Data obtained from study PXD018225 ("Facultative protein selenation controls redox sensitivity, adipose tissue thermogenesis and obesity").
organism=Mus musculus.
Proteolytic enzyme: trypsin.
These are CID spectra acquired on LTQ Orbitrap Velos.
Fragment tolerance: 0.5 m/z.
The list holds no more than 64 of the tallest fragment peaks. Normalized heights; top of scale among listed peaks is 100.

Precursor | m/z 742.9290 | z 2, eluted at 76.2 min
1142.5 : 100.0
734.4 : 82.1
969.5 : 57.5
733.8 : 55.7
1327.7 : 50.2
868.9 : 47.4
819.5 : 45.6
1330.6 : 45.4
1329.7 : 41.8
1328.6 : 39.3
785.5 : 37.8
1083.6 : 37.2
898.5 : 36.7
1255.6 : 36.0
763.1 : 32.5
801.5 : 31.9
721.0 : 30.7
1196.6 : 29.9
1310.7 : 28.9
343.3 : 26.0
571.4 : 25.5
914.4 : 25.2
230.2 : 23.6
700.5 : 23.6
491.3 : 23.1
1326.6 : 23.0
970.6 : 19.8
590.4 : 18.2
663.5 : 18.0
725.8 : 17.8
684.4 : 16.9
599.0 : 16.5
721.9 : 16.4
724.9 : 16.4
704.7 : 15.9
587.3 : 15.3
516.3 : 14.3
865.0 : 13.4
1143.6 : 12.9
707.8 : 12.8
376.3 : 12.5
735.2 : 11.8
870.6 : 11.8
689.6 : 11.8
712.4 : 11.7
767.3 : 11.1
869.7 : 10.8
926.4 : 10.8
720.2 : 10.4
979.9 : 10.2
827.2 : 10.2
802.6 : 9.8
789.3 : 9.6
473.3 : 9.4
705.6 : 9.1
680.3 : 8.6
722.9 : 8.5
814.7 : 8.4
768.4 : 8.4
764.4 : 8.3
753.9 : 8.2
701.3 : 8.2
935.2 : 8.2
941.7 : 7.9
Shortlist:
1. [TMT6plex]-LC[Nethylmaleimide]LTLANLNR	near certain
PTMs: a TMT 6/10/11-plex tag on the N-terminus and N-ethylmaleimide on C2
Formula: C62[13C]4H114N17[15N]O18S
Theoretical neutral mass: 1483.8384 Da
Matched intensity: 43%
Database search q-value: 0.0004
From protein: Peroxisomal membrane protein 11A (Pex11a, Q9Z211)
Residues: 84-93
Organism: Mus musculus
Neutral mass: 1483.843 Da
Residues whose order the peaks leave open: none
Ion assignments: 516.3 y4, 587.3 y5, 700.5 y6, 801.5 y7, 914.4 y8, 1142.5 y9, 343.3 b1, 571.4 b2, 684.4 b3, 785.5 b4, 898.5 b5, 969.5 b6, 1083.6 b7, 1196.6 b8, 1310.7 b9, 941.7 a6, 734.4 parent-H2O^2, 701.3 y6 iso1, 802.6 y7 iso1, 970.6 b6 iso1, 1143.6 y9 iso1